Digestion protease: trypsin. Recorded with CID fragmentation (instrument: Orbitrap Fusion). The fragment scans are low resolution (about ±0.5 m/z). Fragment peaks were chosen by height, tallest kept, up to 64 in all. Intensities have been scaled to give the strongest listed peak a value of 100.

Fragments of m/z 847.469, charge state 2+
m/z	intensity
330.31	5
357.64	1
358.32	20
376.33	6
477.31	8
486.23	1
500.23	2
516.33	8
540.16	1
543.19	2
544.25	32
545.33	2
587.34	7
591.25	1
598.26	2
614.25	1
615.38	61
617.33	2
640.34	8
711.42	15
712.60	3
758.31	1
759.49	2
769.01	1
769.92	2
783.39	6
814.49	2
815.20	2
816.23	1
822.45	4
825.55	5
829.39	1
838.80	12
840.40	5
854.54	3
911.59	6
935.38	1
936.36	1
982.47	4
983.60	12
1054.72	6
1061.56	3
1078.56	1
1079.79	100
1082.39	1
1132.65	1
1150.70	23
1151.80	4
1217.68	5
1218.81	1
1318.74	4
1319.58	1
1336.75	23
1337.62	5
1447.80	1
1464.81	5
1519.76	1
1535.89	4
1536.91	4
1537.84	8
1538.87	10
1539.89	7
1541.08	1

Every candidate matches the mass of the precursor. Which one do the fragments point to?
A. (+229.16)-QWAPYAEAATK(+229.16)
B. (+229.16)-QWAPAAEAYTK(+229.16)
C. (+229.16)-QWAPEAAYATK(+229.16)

B: (+229.16)-QWAPAAEAYTK(+229.16). Matched b and y ions per candidate: 13 for A, 20 for B and 15 for C.

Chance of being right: 99%
Fragment annotation: 376.33 (y(1)); 477.31 (y(2)); 640.34 (y(3)); 711.42 (y(4)); 840.40 (y(5)); 911.59 (y(6)); 982.47 (y(7)); 1079.79 (y(8)); 1150.70 (y(9)); 1336.75 (y(10)); 358.32 (b(1)); 544.25 (b(2)); 615.38 (b(3)); 783.39 (b(5)); 854.54 (b(6)); 983.60 (b(7)); 1054.72 (b(8)); 1217.68 (b(9)); 822.45 (y(5)-H2O); 1061.56 (y(8)-H2O); 330.31 (a(1)); 516.33 (a(2)); 587.34 (a(3)); 838.80 (precursor-H2O 2+); 545.33 (b(2) 13C); 712.60 (y(4) 13C); 1151.80 (y(9) 13C); 1218.81 (b(9) 13C); 1337.62 (y(10) 13C)